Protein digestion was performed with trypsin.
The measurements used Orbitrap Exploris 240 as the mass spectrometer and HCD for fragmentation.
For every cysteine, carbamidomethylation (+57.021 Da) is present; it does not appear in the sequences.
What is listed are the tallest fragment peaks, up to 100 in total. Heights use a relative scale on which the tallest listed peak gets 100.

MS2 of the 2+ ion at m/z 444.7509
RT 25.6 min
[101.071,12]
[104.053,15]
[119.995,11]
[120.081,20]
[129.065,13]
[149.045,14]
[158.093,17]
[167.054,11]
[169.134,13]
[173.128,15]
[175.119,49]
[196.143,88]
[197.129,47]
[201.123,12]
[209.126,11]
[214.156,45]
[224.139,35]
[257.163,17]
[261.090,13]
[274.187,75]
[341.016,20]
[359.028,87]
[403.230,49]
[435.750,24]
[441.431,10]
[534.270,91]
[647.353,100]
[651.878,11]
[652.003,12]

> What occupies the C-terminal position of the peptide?
Arginine [R].

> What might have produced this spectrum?
QLIMEVR (99%)

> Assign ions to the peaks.
y1 = 175.119, y2 = 274.187, y3 = 403.230, y4 = 534.270, y5 = 647.353, y1-NH3 = 158.093, y2-NH3 = 257.163, b2-H2O = 224.139, a1 = 101.071, a2 = 214.156, precursor-H2O++ = 435.750, ME internal = 261.090, Imm-M = 104.053

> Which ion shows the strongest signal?
Assignment for m/z 647.353: y5, i.e. the last 5 residues (IMEVR), charge 1+.

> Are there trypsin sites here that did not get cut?
No, none.

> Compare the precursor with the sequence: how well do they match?
Theoretical m/z 444.7522; mass error -3.0 ppm.

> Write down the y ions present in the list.
y1, y2, y3, y4 and y5.